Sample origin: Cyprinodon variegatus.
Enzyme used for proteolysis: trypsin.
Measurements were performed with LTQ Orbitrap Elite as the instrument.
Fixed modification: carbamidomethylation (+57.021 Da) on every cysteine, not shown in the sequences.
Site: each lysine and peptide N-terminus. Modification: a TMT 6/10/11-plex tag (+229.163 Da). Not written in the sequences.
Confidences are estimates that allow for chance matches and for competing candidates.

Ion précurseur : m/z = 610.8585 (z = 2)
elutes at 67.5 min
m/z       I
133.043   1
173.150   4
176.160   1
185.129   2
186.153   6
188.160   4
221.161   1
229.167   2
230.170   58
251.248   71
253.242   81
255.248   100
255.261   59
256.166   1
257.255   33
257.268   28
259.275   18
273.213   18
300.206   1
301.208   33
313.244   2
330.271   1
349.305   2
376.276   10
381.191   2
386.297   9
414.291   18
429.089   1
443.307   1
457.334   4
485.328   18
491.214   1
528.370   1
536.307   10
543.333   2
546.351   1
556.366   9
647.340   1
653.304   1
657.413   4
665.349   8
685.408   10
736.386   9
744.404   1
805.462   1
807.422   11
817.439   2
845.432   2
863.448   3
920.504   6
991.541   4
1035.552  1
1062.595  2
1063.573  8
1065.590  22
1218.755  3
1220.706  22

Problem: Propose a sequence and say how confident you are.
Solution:
1. ALAAECK [99%]

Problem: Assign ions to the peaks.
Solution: Imm-C(cam) = 133.043, tag ion = 230.170, int LAA = 256.166, a1 = 273.213, b1 = 301.208, y1 = 376.276, a2 = 386.297, b2 = 414.291, a3 = 457.334, b3 = 485.328, a4 = 528.370, y2 = 536.307, b4 = 556.366, y3-H2O = 647.340, a5 = 657.413, y3 = 665.349, b5 = 685.408, y4 = 736.386, y5 = 807.422, a6 = 817.439, b6 = 845.432, y6 = 920.504, precursor = 1220.706

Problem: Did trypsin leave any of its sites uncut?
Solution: Missed sites: 0.

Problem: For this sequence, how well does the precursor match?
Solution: Calculated m/z 610.8573 implies an error of +2.0 ppm.

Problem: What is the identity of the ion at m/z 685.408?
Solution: Peak at m/z 685.408, assigned b5: the first 5 residues (ALAAE), charge 1+.